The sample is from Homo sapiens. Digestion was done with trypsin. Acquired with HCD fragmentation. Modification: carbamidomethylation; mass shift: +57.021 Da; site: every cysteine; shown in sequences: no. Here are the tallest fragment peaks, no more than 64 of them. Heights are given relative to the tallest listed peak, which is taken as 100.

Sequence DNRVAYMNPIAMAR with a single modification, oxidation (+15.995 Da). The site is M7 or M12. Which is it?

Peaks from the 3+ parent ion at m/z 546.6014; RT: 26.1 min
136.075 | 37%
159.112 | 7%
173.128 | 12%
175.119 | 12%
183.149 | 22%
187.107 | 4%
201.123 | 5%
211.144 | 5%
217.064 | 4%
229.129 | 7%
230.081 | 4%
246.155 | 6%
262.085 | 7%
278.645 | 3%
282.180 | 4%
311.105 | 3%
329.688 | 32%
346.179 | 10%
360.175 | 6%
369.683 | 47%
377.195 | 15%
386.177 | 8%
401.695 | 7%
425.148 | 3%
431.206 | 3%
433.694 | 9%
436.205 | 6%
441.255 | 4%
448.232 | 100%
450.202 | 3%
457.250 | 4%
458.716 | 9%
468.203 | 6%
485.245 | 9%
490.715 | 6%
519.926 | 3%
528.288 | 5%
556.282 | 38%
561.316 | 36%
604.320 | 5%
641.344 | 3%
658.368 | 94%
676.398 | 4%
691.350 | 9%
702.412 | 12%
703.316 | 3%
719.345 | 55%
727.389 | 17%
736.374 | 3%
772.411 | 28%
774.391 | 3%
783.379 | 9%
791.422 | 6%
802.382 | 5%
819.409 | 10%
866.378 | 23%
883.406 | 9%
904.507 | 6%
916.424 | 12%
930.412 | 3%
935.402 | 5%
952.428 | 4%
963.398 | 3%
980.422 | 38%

The fragment evidence, y4 at 448.232, y6 at 658.368 and b8 at 980.422, agrees with M7 but not with M12. The modification is assigned to M7: DNRVAYM[Oxidation]NPIAMAR.

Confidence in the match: confident
Assignments: 175.119: y1; 246.155: y2; 377.195: y3; 448.232: y4; 561.316: y5; 658.368: y6; 329.688: y6++; 772.411: y7; 386.177: b3; 485.245: b4; 556.282: b5; 278.645: b5++; 719.345: b6; 360.175: b6++; 866.378: b7; 433.694: b7++; 980.422: b8; 490.715: b8++; 229.129: y2-NH3; 431.206: y4-NH3; 641.344: y6-NH3; 802.382: b7-CH4SO; 916.424: b8-CH4SO; 963.398: b8-NH3; 457.250: a4; 528.288: a5; 691.350: a6; 952.428: a8; 183.149: int PI-CO; 211.144: int PI; 262.085: int M[Oxidation]N; 282.180: int PIA; 311.105: int YM[Oxidation]; 425.148: int YM[Oxidation]N; 441.255: int NRVA; 136.075: Imm-Y